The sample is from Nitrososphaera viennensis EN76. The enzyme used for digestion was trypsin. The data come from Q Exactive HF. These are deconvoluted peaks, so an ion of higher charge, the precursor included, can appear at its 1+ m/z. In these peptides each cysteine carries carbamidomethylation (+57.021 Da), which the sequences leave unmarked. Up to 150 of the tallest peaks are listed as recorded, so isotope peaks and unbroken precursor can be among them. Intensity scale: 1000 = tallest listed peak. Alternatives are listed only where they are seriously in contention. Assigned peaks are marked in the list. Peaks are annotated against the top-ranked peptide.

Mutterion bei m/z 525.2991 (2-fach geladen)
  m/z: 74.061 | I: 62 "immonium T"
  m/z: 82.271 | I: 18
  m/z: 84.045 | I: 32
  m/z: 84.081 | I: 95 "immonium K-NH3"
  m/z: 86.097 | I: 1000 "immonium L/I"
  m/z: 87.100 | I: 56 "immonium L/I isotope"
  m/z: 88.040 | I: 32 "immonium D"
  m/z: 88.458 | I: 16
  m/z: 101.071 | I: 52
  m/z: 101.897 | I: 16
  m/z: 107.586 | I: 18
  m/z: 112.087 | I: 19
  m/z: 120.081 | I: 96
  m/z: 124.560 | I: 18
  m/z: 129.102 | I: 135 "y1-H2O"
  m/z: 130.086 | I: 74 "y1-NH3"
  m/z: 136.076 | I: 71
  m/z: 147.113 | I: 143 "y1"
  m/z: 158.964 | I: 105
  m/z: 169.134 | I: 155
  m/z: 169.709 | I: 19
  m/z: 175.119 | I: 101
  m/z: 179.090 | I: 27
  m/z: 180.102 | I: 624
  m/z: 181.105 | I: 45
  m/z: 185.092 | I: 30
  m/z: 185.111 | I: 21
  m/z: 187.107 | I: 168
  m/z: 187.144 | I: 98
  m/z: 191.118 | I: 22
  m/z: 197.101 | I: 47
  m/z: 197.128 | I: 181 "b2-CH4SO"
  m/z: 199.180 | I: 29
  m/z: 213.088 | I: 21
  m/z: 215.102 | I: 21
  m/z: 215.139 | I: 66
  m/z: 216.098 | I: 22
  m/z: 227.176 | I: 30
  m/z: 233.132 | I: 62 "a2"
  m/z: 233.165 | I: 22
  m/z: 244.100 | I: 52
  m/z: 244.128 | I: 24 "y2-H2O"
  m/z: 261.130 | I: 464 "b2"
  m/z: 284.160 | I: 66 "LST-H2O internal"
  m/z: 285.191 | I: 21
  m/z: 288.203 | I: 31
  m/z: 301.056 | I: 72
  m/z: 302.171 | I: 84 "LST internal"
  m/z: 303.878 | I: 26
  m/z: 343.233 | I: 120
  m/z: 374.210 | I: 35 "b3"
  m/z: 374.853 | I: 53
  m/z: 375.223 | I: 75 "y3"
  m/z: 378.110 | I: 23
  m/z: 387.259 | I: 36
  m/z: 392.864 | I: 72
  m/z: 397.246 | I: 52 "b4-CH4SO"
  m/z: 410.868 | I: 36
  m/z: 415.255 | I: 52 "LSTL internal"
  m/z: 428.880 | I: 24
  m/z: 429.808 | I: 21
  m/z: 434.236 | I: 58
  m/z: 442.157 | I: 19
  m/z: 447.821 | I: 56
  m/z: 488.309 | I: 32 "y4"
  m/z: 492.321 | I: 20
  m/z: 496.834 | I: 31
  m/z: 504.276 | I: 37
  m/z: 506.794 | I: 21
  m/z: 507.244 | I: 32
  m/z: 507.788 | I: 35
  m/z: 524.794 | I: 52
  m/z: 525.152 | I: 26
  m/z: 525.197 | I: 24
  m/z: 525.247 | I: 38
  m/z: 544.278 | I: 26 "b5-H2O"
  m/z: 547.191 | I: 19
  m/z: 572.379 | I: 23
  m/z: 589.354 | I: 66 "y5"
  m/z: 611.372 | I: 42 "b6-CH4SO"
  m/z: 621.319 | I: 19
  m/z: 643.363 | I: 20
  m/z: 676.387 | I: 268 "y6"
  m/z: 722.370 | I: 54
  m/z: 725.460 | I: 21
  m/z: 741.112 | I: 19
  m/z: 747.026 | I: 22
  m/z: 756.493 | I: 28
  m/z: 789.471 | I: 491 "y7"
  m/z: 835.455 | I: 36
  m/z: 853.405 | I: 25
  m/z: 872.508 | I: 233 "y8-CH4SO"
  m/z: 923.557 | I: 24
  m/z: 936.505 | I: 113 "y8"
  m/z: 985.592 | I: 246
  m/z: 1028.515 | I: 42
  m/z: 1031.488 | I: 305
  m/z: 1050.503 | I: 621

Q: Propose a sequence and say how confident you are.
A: LM(ox)LSTLIDK
Certainty: 99%
Also possible: none

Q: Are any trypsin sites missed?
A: Missed cleavages: none.

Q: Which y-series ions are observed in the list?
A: y1, y3, y4, y5, y6, y7 and y8.

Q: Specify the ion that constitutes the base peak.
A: At m/z 86.097 the ion is immonium L/I, which denotes the immonium ion of leucine or isoleucine.